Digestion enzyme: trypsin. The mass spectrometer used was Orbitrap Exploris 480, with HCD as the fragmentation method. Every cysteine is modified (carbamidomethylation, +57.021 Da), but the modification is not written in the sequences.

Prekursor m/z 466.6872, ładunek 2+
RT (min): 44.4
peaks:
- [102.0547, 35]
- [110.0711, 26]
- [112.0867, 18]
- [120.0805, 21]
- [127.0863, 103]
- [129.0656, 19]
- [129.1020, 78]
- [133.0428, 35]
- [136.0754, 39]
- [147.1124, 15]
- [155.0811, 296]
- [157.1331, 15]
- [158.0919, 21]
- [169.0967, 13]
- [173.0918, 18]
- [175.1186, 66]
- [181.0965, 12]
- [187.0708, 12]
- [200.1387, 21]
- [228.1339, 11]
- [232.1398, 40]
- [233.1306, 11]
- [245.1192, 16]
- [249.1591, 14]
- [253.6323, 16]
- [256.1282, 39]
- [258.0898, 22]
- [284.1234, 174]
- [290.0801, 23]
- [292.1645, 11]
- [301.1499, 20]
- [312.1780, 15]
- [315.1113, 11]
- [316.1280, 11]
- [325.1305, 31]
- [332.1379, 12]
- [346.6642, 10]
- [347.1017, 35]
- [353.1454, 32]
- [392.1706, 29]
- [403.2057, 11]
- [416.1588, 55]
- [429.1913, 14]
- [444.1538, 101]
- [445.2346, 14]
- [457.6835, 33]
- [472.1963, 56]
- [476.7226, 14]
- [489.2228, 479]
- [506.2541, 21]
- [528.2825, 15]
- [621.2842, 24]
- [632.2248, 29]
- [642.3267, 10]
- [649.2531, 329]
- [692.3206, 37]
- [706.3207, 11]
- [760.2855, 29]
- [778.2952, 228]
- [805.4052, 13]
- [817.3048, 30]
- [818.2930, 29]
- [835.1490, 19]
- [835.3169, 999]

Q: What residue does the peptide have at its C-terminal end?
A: R, arginine.

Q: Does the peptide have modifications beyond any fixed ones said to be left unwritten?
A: No reportable modification.

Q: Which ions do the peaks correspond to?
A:
102.0547: imm. E
112.0867: imm. R-NH3
127.0863: a2
133.0428: imm. C(cam)
155.0811: b2
158.0919: y1-NH3
175.1186: y1
187.0708: internal-GE
232.1398: y2
256.1282: a3
258.0898: internal-CP
284.1234: b3
290.0801: internal-EC
315.1113: internal-PCG
325.1305: y5^2+
347.1017: internal-GEC
392.1706: y3
416.1588: a4
444.1538: b4
457.6835: parent-H2O^2+
472.1963: y4-NH3
489.2228: y4
632.2248: y5-NH3
649.2531: y5
760.2855: y6-H2O
778.2952: y6
817.3048: y7-H2O
818.2930: y7-NH3
835.3169: y7

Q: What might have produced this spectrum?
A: {"PGECPCGR": "99%"}

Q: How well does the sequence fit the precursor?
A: Calculated m/z 466.6893 implies an error of -4.5 ppm.

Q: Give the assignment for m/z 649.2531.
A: m/z 649.2531 is identified as y5, representing the last 5 residues (CPCGR), charge 1+.

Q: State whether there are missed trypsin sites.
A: No missed sites.